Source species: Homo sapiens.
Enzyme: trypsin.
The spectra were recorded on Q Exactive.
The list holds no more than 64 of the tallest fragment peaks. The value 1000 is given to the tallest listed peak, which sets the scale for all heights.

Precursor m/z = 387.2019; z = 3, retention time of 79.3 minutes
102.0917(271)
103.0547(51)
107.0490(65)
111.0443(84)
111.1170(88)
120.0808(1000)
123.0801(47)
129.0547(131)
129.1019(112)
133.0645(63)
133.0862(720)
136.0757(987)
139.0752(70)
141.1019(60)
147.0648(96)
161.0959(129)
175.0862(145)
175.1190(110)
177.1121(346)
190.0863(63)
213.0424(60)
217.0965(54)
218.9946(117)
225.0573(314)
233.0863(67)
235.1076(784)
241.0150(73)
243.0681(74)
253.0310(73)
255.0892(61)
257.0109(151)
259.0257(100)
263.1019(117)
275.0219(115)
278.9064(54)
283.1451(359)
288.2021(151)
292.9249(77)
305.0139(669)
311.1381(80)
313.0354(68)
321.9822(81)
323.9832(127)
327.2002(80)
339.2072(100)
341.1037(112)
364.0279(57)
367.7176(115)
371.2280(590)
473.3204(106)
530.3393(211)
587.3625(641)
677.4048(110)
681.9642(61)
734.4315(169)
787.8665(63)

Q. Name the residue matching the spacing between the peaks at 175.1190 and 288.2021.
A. gap=113.0831; residue=leucine or isoleucine (L/I); residue mass=113.0841

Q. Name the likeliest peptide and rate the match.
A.
#1 DFYFGK[+114.0429]LR	0.99

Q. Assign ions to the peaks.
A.
imm F: 120.0808
imm Y: 136.0757
y(1): 175.1190
a(2): 235.1076
b(2): 263.1019
y(2): 288.2021
y(5)^2: 367.7176
y(3): 530.3393
y(4): 587.3625
y(5): 734.4315

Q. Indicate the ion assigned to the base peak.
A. Ion imm F is the peak at m/z 120.0808: the immonium ion of phenylalanine.

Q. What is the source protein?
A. Microtubule-associated protein RP/EB family member 1 (MAPRE1, Q15691), residues 215 to 222; it is shared, with other genes numbering 1.

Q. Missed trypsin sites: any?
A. No.